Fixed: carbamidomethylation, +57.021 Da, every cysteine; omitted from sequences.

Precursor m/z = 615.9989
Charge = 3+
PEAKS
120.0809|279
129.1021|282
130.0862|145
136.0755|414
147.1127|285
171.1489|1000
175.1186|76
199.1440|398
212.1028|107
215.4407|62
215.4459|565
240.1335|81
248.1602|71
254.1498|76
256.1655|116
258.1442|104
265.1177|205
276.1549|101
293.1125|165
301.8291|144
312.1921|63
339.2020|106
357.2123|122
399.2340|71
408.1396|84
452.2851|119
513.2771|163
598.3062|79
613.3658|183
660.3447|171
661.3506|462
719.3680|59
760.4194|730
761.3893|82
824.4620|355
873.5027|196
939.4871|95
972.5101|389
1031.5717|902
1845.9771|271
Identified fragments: 147.1127 = y(1) +K, 276.1549 = y(2) +E, 972.5101 = y(9), 399.2340 = b(3) +RIE, 513.2771 = b(4) +N, 660.3447 = b(5) +F, 761.3893 = b(6) +T, 129.1021 = y(1)-18, 130.0862 = y(1)-17, 258.1442 = y(2)-18, 1845.9771 = p, 120.0809 = imm F
Peptide: RIENFTLGGDRPITEK (90%)
PTMs: none
Elemental formula: C80H132N24O26
Error: +0.2 ppm
Intensity explained: 25%
Cleavages seen: 7 of 15
From protein: Probable branched-chain-amino-acid aminotransferase (ilvE, P54691)
Location: 263-278
Protein's organism: Synechocystis sp.
Precursor neutral mass: 1844.975 Da

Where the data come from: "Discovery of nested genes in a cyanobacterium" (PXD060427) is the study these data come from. The sample derives from Synechocystis sp. PCC 6803. Sample conditions: strain: PCC 6803 wild type; material: cells; genotype: wild type carrying rhamnose-inducible FLAG-tagged protein plasmid; medium: CD medium, high-density cultivation; time: 24 h after rhamnose induction; extract: anti-FLAG co-immunoprecipitation eluate. Cleaved with trypsin. The experiment used Q Exactive HF as its mass spectrometer. Fragment peaks have been charge-reduced to 1+ wherever their charge could be determined.